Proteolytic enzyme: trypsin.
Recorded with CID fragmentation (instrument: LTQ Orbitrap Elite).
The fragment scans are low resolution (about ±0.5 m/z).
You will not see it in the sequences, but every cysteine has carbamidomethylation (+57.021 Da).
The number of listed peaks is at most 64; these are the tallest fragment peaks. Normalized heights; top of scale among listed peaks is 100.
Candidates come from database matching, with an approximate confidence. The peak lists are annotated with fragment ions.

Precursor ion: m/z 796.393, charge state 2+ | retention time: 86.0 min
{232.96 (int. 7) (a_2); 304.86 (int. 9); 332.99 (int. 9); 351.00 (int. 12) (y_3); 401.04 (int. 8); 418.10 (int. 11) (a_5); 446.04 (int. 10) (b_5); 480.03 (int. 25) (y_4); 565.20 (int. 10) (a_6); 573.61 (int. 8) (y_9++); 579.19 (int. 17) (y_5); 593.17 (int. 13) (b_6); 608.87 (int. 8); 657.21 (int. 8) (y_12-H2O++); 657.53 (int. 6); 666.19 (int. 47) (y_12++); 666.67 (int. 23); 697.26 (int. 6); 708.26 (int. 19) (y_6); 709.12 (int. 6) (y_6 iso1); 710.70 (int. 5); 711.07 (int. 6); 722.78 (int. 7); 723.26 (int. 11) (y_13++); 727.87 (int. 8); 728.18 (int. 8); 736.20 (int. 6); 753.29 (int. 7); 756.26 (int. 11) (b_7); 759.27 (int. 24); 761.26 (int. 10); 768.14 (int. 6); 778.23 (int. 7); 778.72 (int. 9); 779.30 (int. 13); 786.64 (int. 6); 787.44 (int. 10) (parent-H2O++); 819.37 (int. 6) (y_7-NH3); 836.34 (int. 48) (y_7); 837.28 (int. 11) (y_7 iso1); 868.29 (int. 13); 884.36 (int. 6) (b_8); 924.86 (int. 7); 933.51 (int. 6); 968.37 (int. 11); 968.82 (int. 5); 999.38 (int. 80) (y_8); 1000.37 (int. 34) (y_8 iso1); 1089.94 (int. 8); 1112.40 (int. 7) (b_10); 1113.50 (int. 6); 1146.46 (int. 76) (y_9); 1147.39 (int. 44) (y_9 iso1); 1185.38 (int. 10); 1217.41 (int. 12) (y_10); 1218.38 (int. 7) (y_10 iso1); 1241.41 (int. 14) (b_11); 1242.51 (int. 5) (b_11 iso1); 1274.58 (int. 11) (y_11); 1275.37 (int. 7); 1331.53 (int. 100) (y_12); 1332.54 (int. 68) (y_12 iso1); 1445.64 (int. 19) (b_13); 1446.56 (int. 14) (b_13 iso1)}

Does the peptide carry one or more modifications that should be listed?
No, none.

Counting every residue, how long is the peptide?
Length: 14 residues.

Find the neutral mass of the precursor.
1590.771 Da. Working: subtract the proton mass 1.00728 from the m/z, then multiply by 2.

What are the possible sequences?
#1 FIGGAFYQEVEGFK, 99%

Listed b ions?
b5, b6, b7, b8, b10, b11 and b13.

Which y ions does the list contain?
y3, y4, y5, y6, y7, y8, y9, y10, y11, y12 and y13.